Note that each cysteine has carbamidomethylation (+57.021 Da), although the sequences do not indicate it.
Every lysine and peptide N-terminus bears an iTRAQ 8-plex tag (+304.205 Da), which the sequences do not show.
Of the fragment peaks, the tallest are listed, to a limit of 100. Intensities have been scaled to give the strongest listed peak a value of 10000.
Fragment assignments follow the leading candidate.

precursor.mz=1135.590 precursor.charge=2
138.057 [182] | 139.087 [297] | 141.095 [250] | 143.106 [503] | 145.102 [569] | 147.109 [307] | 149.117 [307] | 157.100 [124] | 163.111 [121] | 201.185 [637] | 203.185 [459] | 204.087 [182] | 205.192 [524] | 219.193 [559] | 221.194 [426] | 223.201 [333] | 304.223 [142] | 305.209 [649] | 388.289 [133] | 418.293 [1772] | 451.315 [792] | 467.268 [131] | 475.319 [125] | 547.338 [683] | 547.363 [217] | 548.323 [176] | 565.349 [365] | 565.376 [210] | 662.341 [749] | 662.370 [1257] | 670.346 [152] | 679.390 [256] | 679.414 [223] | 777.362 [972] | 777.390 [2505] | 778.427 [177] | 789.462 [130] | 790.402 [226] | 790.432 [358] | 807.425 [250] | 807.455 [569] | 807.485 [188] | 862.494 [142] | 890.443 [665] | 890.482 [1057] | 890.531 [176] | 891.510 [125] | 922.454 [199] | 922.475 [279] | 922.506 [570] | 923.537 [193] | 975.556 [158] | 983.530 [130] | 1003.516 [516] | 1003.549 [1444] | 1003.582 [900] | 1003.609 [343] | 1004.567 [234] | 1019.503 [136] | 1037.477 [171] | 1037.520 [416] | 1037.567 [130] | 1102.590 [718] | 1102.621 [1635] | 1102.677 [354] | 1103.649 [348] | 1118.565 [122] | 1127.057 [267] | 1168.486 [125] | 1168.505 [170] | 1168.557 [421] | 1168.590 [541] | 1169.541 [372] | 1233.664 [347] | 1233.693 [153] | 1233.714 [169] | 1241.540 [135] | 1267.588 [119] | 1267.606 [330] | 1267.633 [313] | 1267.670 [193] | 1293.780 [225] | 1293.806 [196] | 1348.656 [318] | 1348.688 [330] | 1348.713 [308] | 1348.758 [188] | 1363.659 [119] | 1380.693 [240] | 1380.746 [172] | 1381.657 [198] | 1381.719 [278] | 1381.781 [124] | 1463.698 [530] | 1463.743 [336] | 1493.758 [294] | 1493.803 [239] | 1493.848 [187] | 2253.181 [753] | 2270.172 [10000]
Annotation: 2270.172 = precursor | 777.390 = b4 | 418.293 = b1 | 1102.621 = b7 | 1003.549 = b6 | 662.370 = b3 | 890.482 = b5 | 451.315 = y1 | 547.338 = b2 | 305.209 = cleaved tag | 807.455 = y4 | 1168.557 = y7 | 1037.520 = y6 | 790.432 = y4-17 | 1233.664 = b8 | 1463.743 = b10 | 1348.688 = b9 | 1267.633 = y8 | 922.475 = y5 | 1380.693 = y9 | 1493.803 = y10 | 679.414 = y3 | 975.556 = a6 | 1019.503 = y6-18 | 1363.659 = y9-17
Peptide: LEDDILVMDDQNNK
Confidence: 99%
Could also be: none found
PTMs: only the fixed ones; Molecular formula: C82[13C]14H160N24[15N]2O34S; Theoretical neutral mass: 2269.1721 Da; Share of listed intensity explained: 54%; Source protein: Myosin heavy chain 11 (MYH11, A0ABI7XLU1); Taxon: Felis catus

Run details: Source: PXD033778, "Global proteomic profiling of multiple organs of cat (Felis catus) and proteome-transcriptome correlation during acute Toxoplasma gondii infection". The origin of the sample is Felis catus. Conditions of this sample: time: 7 days post-infection. Enzyme used for proteolysis: trypsin. Tandem mass spectra were obtained on TripleTOF 5600.